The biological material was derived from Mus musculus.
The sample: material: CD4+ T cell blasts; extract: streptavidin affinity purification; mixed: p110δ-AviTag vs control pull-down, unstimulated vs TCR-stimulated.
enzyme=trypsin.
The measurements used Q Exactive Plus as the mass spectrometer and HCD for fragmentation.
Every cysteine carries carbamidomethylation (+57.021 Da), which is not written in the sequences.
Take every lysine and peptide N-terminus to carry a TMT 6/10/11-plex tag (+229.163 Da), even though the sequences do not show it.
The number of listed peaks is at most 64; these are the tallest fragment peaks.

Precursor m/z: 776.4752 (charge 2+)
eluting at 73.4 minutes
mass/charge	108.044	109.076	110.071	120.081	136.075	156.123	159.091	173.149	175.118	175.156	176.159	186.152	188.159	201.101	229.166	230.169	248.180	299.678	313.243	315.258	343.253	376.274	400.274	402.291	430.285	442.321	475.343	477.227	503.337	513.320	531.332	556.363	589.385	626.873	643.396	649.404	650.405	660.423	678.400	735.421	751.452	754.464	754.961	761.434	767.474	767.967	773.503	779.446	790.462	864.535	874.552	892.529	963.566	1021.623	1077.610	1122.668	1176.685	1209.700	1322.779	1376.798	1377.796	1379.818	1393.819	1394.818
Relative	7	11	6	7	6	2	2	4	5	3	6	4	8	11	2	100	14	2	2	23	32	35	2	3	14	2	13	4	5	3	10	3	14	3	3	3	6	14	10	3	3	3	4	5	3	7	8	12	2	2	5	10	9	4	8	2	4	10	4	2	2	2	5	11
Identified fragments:
* 376.274 = y1
* 475.343 = y2
* 589.385 = y3
* 660.423 = y4
* 773.503 = y5
* 874.552 = y6
* 1021.623 = y7
* 1122.668 = y8
* 1209.700 = y9
* 343.253 = b1
* 430.285 = b2
* 531.332 = b3
* 678.400 = b4
* 779.446 = b5
* 892.529 = b6
* 963.566 = b7
* 1077.610 = b8
* 1176.685 = b9
* 643.396 = y4-NH3
* 513.320 = b3-H2O
* 761.434 = b5-H2O
* 315.258 = a1
* 402.291 = a2
* 503.337 = a3
* 650.405 = a4
* 751.452 = a5
* 864.535 = a6
* 767.474 = prec-H2O^2+
* 767.967 = prec-NH3^2+
* 120.081 = immonium F
* 230.169 = intact tag
ID: LSTFTLANVK
Confidence: 99%
Modifications: only the fixed ones
Explained intensity: 72%
Bond coverage: 9 of 9
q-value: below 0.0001
Protein: SHC SH2 domain-binding protein 1 (Shcbp1, Q9Z179)
Precursor neutral mass: 1550.936 Da
Residues the ladder does not order: none